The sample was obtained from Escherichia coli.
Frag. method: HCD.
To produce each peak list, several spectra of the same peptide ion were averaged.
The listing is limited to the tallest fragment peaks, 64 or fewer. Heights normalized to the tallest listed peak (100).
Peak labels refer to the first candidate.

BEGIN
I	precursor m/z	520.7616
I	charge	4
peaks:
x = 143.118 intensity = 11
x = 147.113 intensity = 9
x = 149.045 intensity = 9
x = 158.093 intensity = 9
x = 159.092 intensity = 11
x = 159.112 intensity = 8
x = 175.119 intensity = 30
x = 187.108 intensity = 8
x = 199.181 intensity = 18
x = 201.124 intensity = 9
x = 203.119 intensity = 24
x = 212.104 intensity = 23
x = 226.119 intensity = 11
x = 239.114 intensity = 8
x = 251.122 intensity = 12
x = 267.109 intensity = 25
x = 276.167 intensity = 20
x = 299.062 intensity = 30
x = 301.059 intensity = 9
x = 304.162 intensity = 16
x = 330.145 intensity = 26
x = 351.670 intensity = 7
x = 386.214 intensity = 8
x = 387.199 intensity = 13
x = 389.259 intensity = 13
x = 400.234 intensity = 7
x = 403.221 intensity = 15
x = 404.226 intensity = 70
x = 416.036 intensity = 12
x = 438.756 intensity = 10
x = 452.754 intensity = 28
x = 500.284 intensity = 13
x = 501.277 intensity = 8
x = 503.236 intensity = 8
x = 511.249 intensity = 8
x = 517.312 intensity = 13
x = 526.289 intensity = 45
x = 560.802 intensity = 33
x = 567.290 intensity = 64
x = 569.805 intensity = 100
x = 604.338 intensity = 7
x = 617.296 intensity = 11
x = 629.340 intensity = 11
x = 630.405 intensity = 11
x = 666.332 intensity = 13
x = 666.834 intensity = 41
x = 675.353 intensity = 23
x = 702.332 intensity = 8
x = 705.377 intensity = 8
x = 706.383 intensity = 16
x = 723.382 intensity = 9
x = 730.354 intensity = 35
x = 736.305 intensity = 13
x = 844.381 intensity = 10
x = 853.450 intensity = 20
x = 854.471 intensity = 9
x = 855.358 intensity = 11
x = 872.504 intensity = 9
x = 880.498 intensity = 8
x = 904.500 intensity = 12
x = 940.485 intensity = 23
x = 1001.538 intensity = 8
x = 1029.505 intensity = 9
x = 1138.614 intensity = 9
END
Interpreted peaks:
mz,ion
175.119,y1 +R
276.167,y2 +T
404.226,y3 +Q
567.290,y4 +Y
730.354,y5 +Y
267.109,b2 +HE
403.221,b7^2
904.500,b8 +V
452.754,b8^2
526.289,b9^2 +F
569.805,b10^2 +S
158.093,y1-NH3
386.214,y3-H2O
387.199,y3-NH3
560.802,b10-H2O^2
666.834,b12-H2O^2
239.114,a2
Peptide call: HEATRPLVFSPN[Deamidated]YYQTR
Probability: 99%
Calculated monoisotopic mass: 2079.0174 Da
Explained intensity: 49%
Bond coverage: 10 of 16
Stretches of unproven order: H1-E2, A3-L7, P11-N12